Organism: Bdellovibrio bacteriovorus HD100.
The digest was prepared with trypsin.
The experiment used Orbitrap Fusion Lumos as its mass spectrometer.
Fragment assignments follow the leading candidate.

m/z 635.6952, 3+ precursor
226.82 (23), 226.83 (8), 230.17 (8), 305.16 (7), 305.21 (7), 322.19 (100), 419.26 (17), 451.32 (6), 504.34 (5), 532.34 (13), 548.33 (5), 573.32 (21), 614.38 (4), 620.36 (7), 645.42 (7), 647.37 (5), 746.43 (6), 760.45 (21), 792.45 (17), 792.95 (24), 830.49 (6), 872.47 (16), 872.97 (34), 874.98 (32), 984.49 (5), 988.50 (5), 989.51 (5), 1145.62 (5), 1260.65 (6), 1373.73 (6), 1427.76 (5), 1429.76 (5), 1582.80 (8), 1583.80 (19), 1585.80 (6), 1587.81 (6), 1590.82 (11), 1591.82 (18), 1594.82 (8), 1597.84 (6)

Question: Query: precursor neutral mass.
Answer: 1904.064 Da. Working: subtract the proton mass 1.00728 from the m/z, then multiply by 3.

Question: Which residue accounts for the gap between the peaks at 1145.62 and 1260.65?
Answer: The gap comes to 115.03. The residue that fits is aspartate (D), residue mass 115.03.

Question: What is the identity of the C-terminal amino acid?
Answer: Arginine, symbol R.

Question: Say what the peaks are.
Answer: 305.16 -> y2-NH3; 305.21 -> intact tag; 322.19 -> y2; 419.26 -> b1; 504.34 -> a2; 532.34 -> b2; 548.33 -> K[TMTpro]D internal; 573.32 -> y6(2+); 645.42 -> b3; 760.45 -> b4; 792.45 -> b8(2+); 792.95 -> b8(2+) M+1; 1145.62 -> y6; 1260.65 -> y7; 1373.73 -> y8

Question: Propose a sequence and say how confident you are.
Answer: [TMTpro]-NILDFEK[TMTpro]DFR
Estimated confidence: almost certain, 99%